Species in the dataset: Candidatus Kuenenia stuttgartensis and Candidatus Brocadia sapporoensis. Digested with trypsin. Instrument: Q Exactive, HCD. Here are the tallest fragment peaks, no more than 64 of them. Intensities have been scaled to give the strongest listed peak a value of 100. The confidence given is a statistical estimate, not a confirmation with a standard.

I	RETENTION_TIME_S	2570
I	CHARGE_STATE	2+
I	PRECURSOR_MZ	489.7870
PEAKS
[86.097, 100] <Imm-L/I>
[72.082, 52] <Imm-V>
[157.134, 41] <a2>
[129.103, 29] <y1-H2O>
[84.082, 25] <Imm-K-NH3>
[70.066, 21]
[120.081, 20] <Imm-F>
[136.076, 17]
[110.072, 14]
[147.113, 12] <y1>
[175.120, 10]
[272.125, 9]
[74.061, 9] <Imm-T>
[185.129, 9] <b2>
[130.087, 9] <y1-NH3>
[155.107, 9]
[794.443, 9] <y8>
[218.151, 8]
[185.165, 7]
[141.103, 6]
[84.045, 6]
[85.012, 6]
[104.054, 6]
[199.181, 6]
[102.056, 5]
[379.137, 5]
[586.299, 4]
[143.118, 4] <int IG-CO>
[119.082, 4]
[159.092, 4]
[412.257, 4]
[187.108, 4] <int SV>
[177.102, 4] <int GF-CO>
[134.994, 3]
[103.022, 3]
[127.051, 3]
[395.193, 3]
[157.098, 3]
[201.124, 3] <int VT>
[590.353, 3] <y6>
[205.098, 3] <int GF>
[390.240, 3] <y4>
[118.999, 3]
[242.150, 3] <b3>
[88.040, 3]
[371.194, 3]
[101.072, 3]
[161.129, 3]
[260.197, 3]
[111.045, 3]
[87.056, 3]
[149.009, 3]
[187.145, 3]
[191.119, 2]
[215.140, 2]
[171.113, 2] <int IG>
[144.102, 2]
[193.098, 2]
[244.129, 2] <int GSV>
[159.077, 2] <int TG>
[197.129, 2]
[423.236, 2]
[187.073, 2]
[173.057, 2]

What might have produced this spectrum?
AIGFVTGSVK, probability 98%

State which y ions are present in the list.
y1, y4, y6 and y8.

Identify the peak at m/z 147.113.
Ion y1 is the peak at m/z 147.113: the last residue (K), charge 1+.

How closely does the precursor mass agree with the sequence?
Calculated m/z: 489.7846; error: +5.0 ppm.